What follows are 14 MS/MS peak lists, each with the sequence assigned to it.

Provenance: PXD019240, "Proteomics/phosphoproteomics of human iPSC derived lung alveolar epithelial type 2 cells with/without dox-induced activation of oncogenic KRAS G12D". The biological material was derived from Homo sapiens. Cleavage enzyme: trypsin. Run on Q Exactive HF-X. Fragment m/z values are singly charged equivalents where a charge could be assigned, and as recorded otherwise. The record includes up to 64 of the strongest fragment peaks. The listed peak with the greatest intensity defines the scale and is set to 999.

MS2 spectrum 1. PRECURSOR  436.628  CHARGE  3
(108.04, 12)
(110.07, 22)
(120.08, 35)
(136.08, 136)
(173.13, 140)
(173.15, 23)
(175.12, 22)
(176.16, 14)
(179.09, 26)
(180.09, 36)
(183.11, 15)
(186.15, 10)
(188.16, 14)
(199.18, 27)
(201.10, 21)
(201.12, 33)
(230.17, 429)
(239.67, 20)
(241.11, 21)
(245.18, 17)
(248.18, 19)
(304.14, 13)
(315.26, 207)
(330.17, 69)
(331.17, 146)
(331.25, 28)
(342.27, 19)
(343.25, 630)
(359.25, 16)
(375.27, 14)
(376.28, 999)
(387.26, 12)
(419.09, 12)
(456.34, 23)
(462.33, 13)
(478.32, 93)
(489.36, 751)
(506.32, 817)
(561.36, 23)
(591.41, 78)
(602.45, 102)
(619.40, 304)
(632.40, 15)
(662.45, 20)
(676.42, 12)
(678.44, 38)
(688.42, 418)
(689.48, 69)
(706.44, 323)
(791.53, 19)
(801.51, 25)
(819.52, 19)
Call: (tmt)-IYISLLK(tmt)
Assignment confidence: secure, 99%
Could also be: nothing close
Monoisotopic mass: 1306.8630 Da | Matched intensity: 88% | Cleavages seen: 6 of 6 | Measured neutral mass: 1306.862 Da | Order taken from the database: none
Fragment ions: 376.28 y1; 489.36 y2; 245.18 y2 2+; 602.45 y3; 689.48 y4; 343.25 b1; 506.32 b2; 619.40 b3; 706.44 b4; 819.52 b5; 359.25 y1-NH3; 688.42 b4-H2O; 801.51 b5-H2O; 315.26 a1; 478.32 a2; 591.41 a3; 678.44 a4; 791.53 a5; 173.13 internal IS-CO; 183.11 internal IS-H2O; 201.12 internal IS; 136.08 Imm-Y; 230.17 intact tag

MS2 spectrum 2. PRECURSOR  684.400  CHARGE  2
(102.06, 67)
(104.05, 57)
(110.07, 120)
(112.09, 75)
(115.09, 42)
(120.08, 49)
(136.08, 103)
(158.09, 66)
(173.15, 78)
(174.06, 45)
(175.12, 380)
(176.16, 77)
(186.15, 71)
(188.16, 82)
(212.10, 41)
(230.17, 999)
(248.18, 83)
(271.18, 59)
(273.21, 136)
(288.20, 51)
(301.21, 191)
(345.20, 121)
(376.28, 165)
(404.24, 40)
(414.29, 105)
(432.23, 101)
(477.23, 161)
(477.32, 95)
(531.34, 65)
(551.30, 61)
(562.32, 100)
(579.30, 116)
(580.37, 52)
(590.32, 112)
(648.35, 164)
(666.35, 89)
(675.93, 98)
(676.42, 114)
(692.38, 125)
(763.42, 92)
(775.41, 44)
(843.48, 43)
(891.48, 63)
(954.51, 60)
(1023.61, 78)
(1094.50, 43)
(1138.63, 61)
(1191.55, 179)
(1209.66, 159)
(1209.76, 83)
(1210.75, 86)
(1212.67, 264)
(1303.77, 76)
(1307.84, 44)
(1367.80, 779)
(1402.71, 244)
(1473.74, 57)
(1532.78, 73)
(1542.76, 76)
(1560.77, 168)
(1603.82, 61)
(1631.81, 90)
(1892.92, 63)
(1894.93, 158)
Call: (tmt)-DSFLAQTK(tmt)
Assignment confidence: secure, 99%
Could also be: nothing close
Monoisotopic mass: 1366.7862 Da | Matched intensity: 38% | Cleavages seen: 7 of 7 | Measured neutral mass: 1366.785 Da | Order taken from the database: none
Fragment ions: 376.28 y1; 477.32 y2; 676.42 y4; 1023.61 y7; 345.20 b1; 432.23 b2; 579.30 b3; 692.38 b4; 763.42 b5; 891.48 b6; 404.24 a2; 551.30 a3; 1367.80 prec; 120.08 Imm-F; 230.17 intact tag

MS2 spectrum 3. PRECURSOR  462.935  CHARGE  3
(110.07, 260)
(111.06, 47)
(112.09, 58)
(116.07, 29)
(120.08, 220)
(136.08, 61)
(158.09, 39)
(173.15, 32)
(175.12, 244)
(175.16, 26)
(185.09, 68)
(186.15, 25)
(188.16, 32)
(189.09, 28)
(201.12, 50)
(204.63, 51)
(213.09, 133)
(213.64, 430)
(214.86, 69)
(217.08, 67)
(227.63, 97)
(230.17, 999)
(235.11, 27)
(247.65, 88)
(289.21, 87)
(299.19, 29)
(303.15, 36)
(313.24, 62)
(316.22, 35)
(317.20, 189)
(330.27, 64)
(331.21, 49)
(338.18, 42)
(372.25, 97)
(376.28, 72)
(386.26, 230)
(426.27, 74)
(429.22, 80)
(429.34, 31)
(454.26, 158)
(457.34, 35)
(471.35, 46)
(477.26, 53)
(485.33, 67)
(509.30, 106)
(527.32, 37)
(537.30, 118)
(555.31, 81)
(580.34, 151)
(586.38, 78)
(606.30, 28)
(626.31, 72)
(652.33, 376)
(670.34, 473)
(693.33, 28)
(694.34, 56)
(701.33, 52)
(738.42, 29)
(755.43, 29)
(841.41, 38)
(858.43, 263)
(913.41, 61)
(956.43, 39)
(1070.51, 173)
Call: (tmt)-AAIQSQLDGVR
Assignment confidence: probable, 90%
Could also be: nothing close
Monoisotopic mass: 1385.7830 Da | Matched intensity: 23% | Cleavages seen: 4 of 10 | Measured neutral mass: 1385.783 Da | Order taken from the database: A1-A2, Q4-D8, G9-V10
Fragment ions: 175.12 y1; 331.21 y3; 372.25 b2; 485.33 b3; 158.09 y1-NH3; 457.34 a3; 112.09 Imm-R-NH3; 230.17 intact tag

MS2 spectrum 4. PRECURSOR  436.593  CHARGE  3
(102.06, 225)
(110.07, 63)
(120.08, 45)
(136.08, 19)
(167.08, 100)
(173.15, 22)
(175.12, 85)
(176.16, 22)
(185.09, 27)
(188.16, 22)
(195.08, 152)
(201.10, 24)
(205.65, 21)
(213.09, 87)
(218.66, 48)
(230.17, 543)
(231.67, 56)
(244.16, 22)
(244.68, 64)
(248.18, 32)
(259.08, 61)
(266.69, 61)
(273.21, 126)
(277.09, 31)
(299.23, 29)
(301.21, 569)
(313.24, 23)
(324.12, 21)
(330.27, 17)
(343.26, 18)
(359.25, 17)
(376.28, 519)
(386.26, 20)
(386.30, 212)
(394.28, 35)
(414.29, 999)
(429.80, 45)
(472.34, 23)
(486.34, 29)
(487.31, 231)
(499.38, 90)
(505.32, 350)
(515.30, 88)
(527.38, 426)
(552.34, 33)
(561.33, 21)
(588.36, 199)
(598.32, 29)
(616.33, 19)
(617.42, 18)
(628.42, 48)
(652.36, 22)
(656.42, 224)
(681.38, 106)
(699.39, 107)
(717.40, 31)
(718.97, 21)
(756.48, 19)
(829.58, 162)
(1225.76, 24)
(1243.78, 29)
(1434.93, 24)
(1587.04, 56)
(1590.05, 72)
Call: (tmt)-ALIEM(ox)EK(tmt)
Assignment confidence: secure, 99%
Could also be: nothing close
Monoisotopic mass: 1306.7572 Da | Matched intensity: 71% | Cleavages seen: 6 of 6 | Measured neutral mass: 1306.757 Da | Order taken from the database: none
Fragment ions: 376.28 y1; 505.32 y2; 652.36 y3; 301.21 b1; 414.29 b2; 527.38 b3; 656.42 b4; 359.25 y1-NH3; 487.31 y2-H2O; 244.16 y2-H2O 2+; 588.36 y3-CH4SO; 717.40 y4-CH4SO; 273.21 a1; 386.30 a2; 499.38 a3; 628.42 a4; 259.08 internal EM(ox)-H2O; 277.09 internal EM(ox); 102.06 Imm-E; 230.17 intact tag

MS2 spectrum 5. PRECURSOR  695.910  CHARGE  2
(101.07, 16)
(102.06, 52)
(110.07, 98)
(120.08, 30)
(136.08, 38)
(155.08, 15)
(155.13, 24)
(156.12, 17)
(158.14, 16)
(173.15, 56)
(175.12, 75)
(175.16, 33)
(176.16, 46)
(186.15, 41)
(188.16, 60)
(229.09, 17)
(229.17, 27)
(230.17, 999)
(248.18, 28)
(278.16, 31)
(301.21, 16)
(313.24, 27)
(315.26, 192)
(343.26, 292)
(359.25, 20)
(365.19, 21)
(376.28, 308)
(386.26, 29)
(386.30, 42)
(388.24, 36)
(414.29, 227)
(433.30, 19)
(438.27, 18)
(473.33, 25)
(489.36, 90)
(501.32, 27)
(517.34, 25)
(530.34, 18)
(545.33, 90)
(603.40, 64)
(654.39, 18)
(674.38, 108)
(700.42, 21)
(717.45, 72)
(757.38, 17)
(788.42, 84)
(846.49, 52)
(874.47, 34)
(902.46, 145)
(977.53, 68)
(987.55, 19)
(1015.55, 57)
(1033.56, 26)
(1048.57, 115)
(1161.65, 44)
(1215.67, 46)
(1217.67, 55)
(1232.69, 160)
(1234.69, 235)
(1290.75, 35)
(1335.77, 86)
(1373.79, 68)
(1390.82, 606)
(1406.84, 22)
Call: (tmt)-LAMENNIK(tmt)
Assignment confidence: secure, 99%
Could also be: nothing close
Monoisotopic mass: 1389.8056 Da | Matched intensity: 69% | Cleavages seen: 7 of 7 | Measured neutral mass: 1389.805 Da | Order taken from the database: none
Fragment ions: 376.28 y1; 489.36 y2; 603.40 y3; 717.45 y4; 846.49 y5; 977.53 y6; 1048.57 y7; 343.26 b1; 414.29 b2; 545.33 b3; 674.38 b4; 788.42 b5; 902.46 b6; 1015.55 b7; 359.25 y1-NH3; 700.42 y4-NH3; 315.26 a1; 386.30 a2; 517.34 a3; 874.47 a6; 987.55 a7; 1390.82 prec; 102.06 Imm-E; 230.17 intact tag

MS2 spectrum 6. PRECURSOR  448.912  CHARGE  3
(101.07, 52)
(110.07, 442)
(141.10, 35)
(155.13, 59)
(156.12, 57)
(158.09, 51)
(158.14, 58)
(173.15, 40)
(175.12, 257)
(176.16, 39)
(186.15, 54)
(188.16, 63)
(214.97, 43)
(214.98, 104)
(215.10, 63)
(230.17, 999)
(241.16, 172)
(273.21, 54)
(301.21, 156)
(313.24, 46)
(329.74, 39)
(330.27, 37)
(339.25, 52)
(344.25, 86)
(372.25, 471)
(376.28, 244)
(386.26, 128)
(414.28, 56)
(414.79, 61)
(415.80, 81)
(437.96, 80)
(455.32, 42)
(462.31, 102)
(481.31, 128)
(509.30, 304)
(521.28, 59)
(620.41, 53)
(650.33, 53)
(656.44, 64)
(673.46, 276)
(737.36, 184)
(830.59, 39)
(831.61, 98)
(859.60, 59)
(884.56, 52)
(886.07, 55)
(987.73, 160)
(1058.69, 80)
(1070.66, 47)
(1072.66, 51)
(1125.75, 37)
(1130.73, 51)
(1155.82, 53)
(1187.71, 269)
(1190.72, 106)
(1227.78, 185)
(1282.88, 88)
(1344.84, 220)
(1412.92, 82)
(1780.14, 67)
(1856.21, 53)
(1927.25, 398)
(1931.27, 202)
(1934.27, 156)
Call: (tmt)-AAHVSEQFAR
Assignment confidence: secure, 99%
Could also be: nothing close
Monoisotopic mass: 1343.7149 Da | Matched intensity: 41% | Cleavages seen: 7 of 9 | Measured neutral mass: 1343.714 Da | Order taken from the database: Q7-A9
Fragment ions: 175.12 y1; 521.28 y4; 650.33 y5; 737.36 y6; 301.21 b1; 372.25 b2; 509.30 b3; 158.09 y1-NH3; 273.21 a1; 344.25 a2; 481.31 a3; 101.07 Imm-Q; 110.07 Imm-H; 230.17 intact tag

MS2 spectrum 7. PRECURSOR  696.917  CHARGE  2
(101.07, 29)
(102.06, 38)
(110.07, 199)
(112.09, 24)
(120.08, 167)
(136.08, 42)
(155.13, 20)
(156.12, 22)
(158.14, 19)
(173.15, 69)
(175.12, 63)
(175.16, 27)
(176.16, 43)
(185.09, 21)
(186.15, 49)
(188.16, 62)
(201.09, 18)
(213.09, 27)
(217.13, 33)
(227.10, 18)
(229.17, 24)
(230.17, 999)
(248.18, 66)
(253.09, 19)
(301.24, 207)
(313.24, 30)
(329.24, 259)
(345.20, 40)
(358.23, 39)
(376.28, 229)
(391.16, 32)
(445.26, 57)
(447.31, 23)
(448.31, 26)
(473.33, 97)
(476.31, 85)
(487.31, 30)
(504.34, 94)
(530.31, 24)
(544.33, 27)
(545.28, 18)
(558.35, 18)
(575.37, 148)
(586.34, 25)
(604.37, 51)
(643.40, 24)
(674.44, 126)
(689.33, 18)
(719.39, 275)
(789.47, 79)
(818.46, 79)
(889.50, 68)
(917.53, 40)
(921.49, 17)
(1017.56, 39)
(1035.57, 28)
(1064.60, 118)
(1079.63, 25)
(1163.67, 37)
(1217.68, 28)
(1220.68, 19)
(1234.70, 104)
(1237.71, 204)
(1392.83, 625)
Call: (tmt)-VFQDVAQK(tmt)
Assignment confidence: secure, 99%
Could also be: nothing close
Monoisotopic mass: 1391.8178 Da | Matched intensity: 68% | Cleavages seen: 7 of 7 | Measured neutral mass: 1391.819 Da | Order taken from the database: none
Fragment ions: 376.28 y1; 504.34 y2; 575.37 y3; 674.44 y4; 789.47 y5; 917.53 y6; 1064.60 y7; 329.24 b1; 476.31 b2; 604.37 b3; 719.39 b4; 818.46 b5; 889.50 b6; 1017.56 b7; 487.31 y2-NH3; 558.35 y3-NH3; 301.24 a1; 448.31 a2; 1392.83 prec; 391.16 internal FQD; 101.07 Imm-Q; 120.08 Imm-F; 230.17 intact tag

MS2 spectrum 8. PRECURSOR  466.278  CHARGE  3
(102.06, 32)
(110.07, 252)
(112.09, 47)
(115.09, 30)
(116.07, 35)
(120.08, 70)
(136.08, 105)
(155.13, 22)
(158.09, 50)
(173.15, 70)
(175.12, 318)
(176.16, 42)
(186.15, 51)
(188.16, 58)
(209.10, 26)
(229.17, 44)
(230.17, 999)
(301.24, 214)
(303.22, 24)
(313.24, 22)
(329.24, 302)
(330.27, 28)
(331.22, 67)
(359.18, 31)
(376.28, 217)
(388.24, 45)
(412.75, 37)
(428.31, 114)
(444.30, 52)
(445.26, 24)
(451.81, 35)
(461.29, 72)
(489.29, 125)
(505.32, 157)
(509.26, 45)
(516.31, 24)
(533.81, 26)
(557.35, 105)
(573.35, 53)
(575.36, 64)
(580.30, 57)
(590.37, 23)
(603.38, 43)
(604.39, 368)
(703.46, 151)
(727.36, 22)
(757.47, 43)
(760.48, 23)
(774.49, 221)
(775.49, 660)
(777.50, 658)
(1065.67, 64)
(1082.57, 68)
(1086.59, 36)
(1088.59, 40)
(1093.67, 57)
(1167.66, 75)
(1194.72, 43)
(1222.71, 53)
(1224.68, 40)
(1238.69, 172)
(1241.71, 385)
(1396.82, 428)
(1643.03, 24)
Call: (tmt)-TLEK(tmt)YER
Assignment confidence: probable, 90%
Could also be: nothing close
Monoisotopic mass: 1395.8128 Da | Matched intensity: 31% | Cleavages seen: 5 of 6 | Measured neutral mass: 1395.812 Da | Order taken from the database: K4-Y5
Fragment ions: 175.12 y1; 412.75 y4 2+; 533.81 y6 2+; 331.22 b1; 444.30 b2; 573.35 b3; 1093.67 b5; 1222.71 b6; 158.09 y1-NH3; 303.22 a1; 1065.67 a5; 1194.72 a6; 1396.82 prec; 102.06 Imm-E; 112.09 Imm-R-NH3; 136.08 Imm-Y; 230.17 intact tag

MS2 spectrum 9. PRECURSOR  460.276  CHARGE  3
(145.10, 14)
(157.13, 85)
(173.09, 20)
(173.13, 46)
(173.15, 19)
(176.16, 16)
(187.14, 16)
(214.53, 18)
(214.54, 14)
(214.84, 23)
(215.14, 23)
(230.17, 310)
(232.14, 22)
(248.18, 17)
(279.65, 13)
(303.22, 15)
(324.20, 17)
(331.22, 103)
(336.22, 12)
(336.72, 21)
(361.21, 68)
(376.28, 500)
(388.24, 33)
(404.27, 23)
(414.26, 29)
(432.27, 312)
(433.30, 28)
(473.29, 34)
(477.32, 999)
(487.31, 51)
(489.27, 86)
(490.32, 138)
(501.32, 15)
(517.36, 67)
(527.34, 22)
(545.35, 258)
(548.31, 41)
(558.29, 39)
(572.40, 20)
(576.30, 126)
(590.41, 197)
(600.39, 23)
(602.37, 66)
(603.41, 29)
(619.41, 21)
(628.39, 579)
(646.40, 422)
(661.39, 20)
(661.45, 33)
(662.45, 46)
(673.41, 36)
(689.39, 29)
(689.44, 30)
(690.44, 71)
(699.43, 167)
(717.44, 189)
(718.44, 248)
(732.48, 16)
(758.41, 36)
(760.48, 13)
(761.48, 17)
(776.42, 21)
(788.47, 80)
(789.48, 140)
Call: (tmt)-MQSLSLNK(tmt)
Assignment confidence: secure, 99%
Could also be: nothing close
Monoisotopic mass: 1377.8056 Da | Matched intensity: 26% | Cleavages seen: 7 of 7 | Measured neutral mass: 1377.806 Da | Order taken from the database: none
Fragment ions: 376.28 y1; 490.32 y2; 603.41 y3; 690.44 y4; 361.21 b1; 489.27 b2; 576.30 b3; 689.39 b4; 776.42 b5; 473.29 y2-NH3; 673.41 y4-NH3; 336.72 y4-H2O 2+; 558.29 b3-H2O; 758.41 b5-H2O; 548.31 a3; 661.39 a4; 230.17 intact tag

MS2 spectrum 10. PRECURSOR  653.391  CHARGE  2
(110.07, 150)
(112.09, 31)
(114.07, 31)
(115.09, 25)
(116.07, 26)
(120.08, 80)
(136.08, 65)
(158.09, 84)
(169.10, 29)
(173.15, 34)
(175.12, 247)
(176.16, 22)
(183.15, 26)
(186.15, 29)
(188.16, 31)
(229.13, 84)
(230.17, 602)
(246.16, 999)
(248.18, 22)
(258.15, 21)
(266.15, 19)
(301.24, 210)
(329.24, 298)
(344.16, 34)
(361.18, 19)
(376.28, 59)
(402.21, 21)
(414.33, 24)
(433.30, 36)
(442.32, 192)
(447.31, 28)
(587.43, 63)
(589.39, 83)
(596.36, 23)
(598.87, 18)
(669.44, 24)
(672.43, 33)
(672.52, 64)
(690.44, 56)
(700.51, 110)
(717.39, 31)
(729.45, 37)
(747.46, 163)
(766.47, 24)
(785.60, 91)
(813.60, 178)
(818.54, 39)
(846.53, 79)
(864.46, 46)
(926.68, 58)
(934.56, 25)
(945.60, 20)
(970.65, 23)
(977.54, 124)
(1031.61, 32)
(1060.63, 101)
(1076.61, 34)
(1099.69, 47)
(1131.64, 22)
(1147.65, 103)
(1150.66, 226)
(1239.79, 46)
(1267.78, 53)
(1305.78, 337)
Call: (tmt)-VLFTGVVDAR
Assignment confidence: secure, 99%
Could also be: nothing close
Monoisotopic mass: 1304.7655 Da | Matched intensity: 68% | Cleavages seen: 9 of 9 | Measured neutral mass: 1304.767 Da | Order taken from the database: none
Fragment ions: 175.12 y1; 246.16 y2; 361.18 y3; 717.39 y7; 864.46 y8; 977.54 y9; 329.24 b1; 442.32 b2; 589.39 b3; 690.44 b4; 747.46 b5; 846.53 b6; 945.60 b7; 1060.63 b8; 158.09 y1-NH3; 229.13 y2-NH3; 344.16 y3-NH3; 672.43 b4-H2O; 729.45 b5-H2O; 301.24 a1; 414.33 a2; 818.54 a6; 1305.78 prec; 258.15 internal TGV; 112.09 Imm-R-NH3; 120.08 Imm-F; 230.17 intact tag

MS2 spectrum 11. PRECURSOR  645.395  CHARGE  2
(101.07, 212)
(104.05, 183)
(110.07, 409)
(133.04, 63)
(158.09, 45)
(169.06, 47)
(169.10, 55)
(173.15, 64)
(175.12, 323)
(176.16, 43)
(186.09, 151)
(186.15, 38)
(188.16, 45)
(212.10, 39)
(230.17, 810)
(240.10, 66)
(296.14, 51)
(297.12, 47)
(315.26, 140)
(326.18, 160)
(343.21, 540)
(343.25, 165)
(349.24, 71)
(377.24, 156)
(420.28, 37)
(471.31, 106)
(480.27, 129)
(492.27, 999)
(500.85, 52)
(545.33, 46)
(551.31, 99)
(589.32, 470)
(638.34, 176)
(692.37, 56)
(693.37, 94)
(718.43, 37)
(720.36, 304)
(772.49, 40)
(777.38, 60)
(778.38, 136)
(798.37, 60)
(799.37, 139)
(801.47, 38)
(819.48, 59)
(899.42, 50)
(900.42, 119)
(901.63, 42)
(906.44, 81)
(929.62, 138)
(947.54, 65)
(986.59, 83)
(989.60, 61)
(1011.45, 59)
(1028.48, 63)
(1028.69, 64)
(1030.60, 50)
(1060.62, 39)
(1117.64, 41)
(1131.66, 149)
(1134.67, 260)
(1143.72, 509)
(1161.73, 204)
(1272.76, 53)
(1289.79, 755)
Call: (tmt)-IQTK(tmt)VDQ
Assignment confidence: probable, 90%
Could also be: nothing close
Monoisotopic mass: 1288.7756 Da | Matched intensity: 32% | Cleavages seen: 6 of 6 | Measured neutral mass: 1288.775 Da | Order taken from the database: none
Fragment ions: 718.43 y4; 819.48 y5; 947.54 y6; 343.25 b1; 471.31 b2; 929.62 b4; 1028.69 b5; 1143.72 b6; 801.47 y5-H2O; 315.26 a1; 901.63 a4; 1289.79 prec; 101.07 Imm-Q; 230.17 intact tag

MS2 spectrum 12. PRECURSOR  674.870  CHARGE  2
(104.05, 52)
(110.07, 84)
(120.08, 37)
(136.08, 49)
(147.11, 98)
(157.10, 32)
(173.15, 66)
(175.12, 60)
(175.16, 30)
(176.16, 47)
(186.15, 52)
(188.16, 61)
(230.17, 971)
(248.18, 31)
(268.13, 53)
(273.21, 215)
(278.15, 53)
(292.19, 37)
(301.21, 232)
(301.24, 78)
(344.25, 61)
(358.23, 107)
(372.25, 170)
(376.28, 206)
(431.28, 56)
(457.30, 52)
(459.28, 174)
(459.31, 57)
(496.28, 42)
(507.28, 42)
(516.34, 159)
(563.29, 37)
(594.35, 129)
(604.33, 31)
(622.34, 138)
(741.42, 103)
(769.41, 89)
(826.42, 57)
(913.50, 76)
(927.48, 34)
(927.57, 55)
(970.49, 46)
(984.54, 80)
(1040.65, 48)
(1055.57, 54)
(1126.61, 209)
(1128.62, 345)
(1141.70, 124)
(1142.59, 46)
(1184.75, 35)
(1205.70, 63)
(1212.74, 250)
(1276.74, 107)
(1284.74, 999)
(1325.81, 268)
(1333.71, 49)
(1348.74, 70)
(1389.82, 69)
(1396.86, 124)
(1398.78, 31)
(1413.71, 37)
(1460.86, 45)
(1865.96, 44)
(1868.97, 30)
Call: (tmt)-AASYFGM(ox)K(tmt)
Assignment confidence: secure, 99%
Could also be: nothing close
Monoisotopic mass: 1347.7263 Da | Matched intensity: 43% | Cleavages seen: 6 of 7 | Measured neutral mass: 1347.725 Da | Order taken from the database: G6-M7
Fragment ions: 376.28 y1; 301.21 b1; 372.25 b2; 459.28 b3; 622.34 b4; 769.41 b5; 459.31 y2-CH4SO; 516.34 y3-CH4SO; 913.50 y6-CH4SO; 984.54 y7-CH4SO; 604.33 b4-H2O; 273.21 a1; 344.25 a2; 431.28 a3; 594.35 a4; 741.42 a5; 1348.74 prec; 104.05 Imm-M; 120.08 Imm-F; 136.08 Imm-Y; 230.17 intact tag

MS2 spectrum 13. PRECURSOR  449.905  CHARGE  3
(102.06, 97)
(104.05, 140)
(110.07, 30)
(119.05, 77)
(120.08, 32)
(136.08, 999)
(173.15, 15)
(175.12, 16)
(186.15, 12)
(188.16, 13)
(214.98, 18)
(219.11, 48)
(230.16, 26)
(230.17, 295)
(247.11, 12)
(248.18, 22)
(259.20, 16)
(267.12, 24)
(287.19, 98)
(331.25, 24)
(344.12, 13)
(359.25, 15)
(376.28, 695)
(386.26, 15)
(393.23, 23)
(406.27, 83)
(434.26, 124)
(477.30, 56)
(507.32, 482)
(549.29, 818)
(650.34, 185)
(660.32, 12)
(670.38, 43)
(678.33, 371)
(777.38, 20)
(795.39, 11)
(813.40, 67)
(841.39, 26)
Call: (tmt)-GFDEYMK(tmt)
Assignment confidence: secure, 99%
Could also be: nothing close
Monoisotopic mass: 1346.6946 Da | Matched intensity: 91% | Cleavages seen: 6 of 6 | Measured neutral mass: 1346.693 Da | Order taken from the database: none
Fragment ions: 376.28 y1; 507.32 y2; 670.38 y3; 287.19 b1; 434.26 b2; 549.29 b3; 678.33 b4; 841.39 b5; 359.25 y1-NH3; 660.32 b4-H2O; 259.20 a1; 406.27 a2; 650.34 a4; 813.40 a5; 102.06 Imm-E; 104.05 Imm-M; 120.08 Imm-F; 136.08 Imm-Y; 230.17 intact tag

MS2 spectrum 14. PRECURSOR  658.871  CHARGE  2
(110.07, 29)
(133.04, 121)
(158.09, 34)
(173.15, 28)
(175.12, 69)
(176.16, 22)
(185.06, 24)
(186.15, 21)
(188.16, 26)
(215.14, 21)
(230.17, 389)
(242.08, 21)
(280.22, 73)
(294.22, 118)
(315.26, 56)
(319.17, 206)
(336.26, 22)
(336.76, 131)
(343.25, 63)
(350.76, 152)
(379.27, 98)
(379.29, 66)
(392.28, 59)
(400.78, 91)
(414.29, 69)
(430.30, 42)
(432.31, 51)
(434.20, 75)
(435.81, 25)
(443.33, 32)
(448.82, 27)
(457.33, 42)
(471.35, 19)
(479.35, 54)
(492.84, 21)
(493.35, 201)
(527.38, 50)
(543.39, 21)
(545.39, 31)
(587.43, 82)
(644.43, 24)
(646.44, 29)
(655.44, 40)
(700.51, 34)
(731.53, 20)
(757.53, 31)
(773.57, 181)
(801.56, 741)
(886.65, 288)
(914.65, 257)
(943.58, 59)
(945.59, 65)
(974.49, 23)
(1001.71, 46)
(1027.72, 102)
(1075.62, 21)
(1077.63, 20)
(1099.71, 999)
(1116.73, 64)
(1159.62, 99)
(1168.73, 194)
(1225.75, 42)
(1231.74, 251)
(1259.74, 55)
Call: (tmt)-IALQLDDGSR
Assignment confidence: probable, 90%
Could also be: nothing close
Monoisotopic mass: 1315.7299 Da | Matched intensity: 17% | Cleavages seen: 7 of 9 | Measured neutral mass: 1315.727 Da | Order taken from the database: L5-D6, G8-S9
Fragment ions: 175.12 y1; 319.17 y3; 434.20 y4; 974.49 y9; 343.25 b1; 414.29 b2; 527.38 b3; 655.44 b4; 158.09 y1-NH3; 315.26 a1; 230.17 intact tag